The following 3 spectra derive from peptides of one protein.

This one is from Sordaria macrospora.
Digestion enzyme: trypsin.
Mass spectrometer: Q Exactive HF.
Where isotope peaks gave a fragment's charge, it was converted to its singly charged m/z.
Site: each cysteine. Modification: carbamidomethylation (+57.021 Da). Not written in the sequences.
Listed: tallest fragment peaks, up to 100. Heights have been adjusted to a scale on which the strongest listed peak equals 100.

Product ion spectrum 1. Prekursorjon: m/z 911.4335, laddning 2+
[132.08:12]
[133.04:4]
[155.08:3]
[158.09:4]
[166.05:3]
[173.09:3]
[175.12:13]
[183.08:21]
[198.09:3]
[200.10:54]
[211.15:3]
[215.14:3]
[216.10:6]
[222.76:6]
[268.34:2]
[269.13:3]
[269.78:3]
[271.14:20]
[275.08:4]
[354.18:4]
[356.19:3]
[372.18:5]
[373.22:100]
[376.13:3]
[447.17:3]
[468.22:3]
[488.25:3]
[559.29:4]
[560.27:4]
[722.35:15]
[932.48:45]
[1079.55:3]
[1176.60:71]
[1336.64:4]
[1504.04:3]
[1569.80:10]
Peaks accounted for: 133.04 immonium C(cam), 155.08 AT-H2O internal, 158.09 y1-NH3, 173.09 AT internal, 175.12 y1, 183.08 b2-NH3, 198.09 TN-H2O internal, 200.10 b2, 211.15 PI internal, 216.10 TN internal, 271.14 b3, 275.08 NC internal, 354.18 b4-H2O, 356.19 y3-NH3, 372.18 b4, 373.22 y3, 376.13 TNC internal, 447.17 ATNC internal, 468.22 b5-H2O, 488.25 y4, 559.29 y5, 560.27 PIYAD internal, 722.35 y6, 932.48 y8, 1079.55 y9, 1176.60 y10, 1336.64 y11
Candidates:
#1 AQATNCPFPIYADPTR | firm

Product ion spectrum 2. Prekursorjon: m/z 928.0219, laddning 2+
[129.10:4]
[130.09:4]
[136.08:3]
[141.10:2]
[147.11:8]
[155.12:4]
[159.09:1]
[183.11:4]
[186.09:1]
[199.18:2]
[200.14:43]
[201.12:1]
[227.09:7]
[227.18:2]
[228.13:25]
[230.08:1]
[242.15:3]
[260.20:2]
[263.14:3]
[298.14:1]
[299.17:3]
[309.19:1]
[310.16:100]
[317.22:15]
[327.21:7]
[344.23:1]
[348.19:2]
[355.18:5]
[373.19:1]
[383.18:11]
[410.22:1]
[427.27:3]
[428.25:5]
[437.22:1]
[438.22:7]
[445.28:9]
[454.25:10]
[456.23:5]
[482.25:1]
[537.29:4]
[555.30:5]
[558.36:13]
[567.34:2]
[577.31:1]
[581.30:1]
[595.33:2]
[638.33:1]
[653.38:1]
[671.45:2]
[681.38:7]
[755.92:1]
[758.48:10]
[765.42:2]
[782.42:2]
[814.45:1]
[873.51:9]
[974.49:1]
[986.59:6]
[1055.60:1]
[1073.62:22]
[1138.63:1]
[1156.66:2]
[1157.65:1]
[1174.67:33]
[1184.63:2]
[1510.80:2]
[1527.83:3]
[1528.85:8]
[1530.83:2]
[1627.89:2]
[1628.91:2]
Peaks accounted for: 129.10 y1-H2O, 130.09 y1-NH3, 147.11 y1, 183.11 SL-H2O internal, 186.09 QG internal, 199.18 IL-CO internal, 200.14 a2, 201.12 SL internal, 227.18 IL internal, 228.13 b2, 242.15 LQ internal, 260.20 y2, 299.17 LQG internal, 309.19 b3-H2O, 317.22 y3, 327.21 b3, 427.27 y4-H2O, 428.25 y4-NH3, 438.22 K(bio)T-H2O internal, 445.28 y4, 454.25 VK(bio) internal, 456.23 K(bio)T internal, 537.29 VK(bio)T-H2O internal, 555.30 VK(bio)T internal, 558.36 y5, 567.34 IVK(bio) internal, 653.38 a4, 671.45 y6, 681.38 b4, 755.92 y12-H2O++, 758.48 y7, 873.51 y8, 986.59 y9, 1073.62 y10, 1156.66 y11-H2O, 1157.65 y11-NH3, 1174.67 y11, 1528.85 y12
Candidates:
#1 NIVK(bio)TSLDSILQGIK | good

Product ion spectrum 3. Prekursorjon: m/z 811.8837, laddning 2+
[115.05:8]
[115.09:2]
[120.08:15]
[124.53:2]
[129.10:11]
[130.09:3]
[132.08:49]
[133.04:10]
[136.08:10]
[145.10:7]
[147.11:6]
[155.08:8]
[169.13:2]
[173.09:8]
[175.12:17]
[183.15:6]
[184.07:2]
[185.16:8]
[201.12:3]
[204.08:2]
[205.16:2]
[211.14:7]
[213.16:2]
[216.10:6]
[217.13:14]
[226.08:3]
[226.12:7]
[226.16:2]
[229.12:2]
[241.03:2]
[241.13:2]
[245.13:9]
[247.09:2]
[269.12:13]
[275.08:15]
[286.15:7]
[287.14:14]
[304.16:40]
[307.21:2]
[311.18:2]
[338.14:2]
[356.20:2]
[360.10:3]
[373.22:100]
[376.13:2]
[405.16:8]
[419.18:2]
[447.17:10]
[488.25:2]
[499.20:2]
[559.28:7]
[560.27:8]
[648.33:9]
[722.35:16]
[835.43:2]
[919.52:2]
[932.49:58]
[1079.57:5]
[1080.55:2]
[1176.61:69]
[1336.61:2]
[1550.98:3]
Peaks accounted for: 120.08 immonium F, 133.04 immonium C(cam), 136.08 immonium Y, 145.10 a2, 155.08 b2-H2O, 173.09 b2, 175.12 y1, 183.15 PI-CO internal, 211.14 PI internal, 216.10 TN internal, 217.13 PF-CO internal, 245.13 PF internal, 247.09 NC-CO internal, 269.12 b3-H2O, 275.08 NC internal, 287.14 b3, 356.20 y3-NH3, 373.22 y3, 405.16 CPF internal, 447.17 b4, 488.25 y4, 559.28 y5, 560.27 PIYAD internal, 722.35 y6, 835.43 y7, 932.49 y8, 1176.61 y10
Candidates:
#1 ATNCPFPIYADPTR | firm

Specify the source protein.
FmHP protein (SMACR_07840, A0A8S8ZLP4).

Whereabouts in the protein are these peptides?
AQATNCPFPIYADPTR (176-191), ATNCPFPIYADPTR (178-191), NIVKTSLDSILQGIK (215-229).

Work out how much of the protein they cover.
Coverage = 31/411 residues = 8%.